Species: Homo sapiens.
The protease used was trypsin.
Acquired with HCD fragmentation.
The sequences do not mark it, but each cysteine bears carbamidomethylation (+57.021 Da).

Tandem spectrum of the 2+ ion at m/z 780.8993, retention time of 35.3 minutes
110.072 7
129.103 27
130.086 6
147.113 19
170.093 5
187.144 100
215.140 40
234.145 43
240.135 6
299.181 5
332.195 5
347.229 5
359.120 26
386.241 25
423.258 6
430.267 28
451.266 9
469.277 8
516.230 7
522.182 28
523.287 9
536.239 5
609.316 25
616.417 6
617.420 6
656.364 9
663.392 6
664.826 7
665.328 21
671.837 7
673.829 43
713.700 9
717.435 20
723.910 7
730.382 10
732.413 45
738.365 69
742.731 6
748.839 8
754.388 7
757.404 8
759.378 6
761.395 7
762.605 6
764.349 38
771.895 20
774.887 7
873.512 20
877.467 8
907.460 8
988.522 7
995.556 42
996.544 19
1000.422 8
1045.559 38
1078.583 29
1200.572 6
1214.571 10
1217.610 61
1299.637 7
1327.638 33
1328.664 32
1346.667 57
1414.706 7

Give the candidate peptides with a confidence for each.
TLEGDGDQERLISK
Assignment confidence: high
Other possibilities: none

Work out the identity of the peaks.
187.144 a2, 1217.610 y11, 1346.667 y12, 673.829 y12^2, 234.145 y2, 215.140 b2, 1045.559 y9, 1327.638 b12, 1328.664 y12-H2O, 129.103 y1-H2O, 359.120 int(EGDG), 609.316 y11^2, 665.328 y12-NH3^2, 873.512 y7, 771.895 precursor-H2O^2, 147.113 y1, 730.382 y13^2, 1214.571 b11, 523.287 y9^2, 988.522 y8, 664.826 y12-H2O^2, 1414.706 b13, 516.230 b5, 130.086 y1-NH3, 1200.572 y11-NH3, 616.417 y5, 347.229 y3